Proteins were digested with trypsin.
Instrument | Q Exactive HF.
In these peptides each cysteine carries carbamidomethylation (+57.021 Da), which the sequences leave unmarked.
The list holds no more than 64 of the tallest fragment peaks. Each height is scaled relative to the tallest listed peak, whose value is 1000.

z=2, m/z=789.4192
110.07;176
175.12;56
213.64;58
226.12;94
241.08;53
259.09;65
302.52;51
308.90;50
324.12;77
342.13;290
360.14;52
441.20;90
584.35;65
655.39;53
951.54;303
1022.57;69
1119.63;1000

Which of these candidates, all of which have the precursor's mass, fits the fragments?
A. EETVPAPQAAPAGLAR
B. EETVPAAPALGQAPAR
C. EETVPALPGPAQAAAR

Candidate A: EETVPAPQAAPAGLAR. Matches (b and y ions) = 8 for A, 6 for B and 6 for C.

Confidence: 99%
What each peak is:
y1: 175.12
y6: 584.35
y7: 655.39
y10: 951.54
y11: 1022.57
y12: 1119.63
b2: 259.09
b3: 360.14
b2-H2O: 241.08
b3-H2O: 342.13
b4-H2O: 441.20
int(PQ): 226.12